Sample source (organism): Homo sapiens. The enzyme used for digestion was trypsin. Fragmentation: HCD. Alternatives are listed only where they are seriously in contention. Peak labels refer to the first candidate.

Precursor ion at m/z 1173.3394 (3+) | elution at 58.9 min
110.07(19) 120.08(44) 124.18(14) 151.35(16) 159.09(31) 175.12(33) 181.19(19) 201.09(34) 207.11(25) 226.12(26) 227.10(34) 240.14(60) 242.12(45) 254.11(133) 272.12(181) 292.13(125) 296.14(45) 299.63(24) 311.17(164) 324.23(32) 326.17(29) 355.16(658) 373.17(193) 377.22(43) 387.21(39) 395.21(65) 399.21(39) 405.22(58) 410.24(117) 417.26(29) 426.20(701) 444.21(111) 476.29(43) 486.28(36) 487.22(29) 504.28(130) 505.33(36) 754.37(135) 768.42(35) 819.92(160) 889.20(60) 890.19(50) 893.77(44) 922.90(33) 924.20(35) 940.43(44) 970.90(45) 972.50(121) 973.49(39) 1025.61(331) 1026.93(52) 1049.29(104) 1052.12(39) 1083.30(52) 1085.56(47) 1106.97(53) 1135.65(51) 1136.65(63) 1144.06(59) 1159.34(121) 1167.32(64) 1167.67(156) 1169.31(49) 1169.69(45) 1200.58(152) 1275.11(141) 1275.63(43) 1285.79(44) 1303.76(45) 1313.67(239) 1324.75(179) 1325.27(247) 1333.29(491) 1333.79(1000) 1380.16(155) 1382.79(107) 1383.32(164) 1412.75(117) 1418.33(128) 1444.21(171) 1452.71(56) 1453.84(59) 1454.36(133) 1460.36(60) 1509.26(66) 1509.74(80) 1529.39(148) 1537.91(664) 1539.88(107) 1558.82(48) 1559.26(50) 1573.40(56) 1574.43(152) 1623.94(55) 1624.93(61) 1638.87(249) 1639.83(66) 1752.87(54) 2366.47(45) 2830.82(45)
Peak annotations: y1 at 175.12; y8²⁺ at 505.33; y23²⁺ at 1333.29; y24²⁺ at 1382.79; y25²⁺ at 1418.33; y26²⁺ at 1453.84; y28²⁺ at 1537.91; y29²⁺ at 1573.40; y32³⁺ at 1135.65; b2 at 201.09; b3 at 272.12; b4 at 373.17; b5 at 444.21; b9 at 754.37; b31²⁺ at 1623.94; y23-NH3²⁺ at 1324.75; y28-NH3²⁺ at 1529.39; b3-H2O at 254.11; b4-H2O at 355.16; b5-H2O at 426.20; p-H2O³⁺ at 1167.32; p-NH3³⁺ at 1167.67; int APA at 240.14; int APAA at 311.17; int LLP at 324.23; int PAAAV at 410.24; immonium H at 110.07; y23²⁺+i at 1333.79
Putative peptide: (+42.01)-ASATAPAAAVPTLASPLEQLRHLAEELRLLLPR, 90%
Modified residues: acetylation on the N-terminus | Formula: C157H265N45O46 | Calculated mass: 3516.9780 Da | Precursor mass error: +5.2 ppm | Bond coverage: 12 of 32 | From protein: Cyclin-D1-binding protein 1 (CCNDBP1, O95273) | Location: 2-34 | Organism: Homo sapiens
Probable second peptide in the scan: SFGLVIQQVFDNGSIYNPEVLDITEETLHSR [z=3] - b3 at 292.13; y3 at 399.21; b4 at 405.22; b5 at 504.28; y9 at 1085.56; y10 at 1200.58; y11 at 1313.67; y15 at 1752.87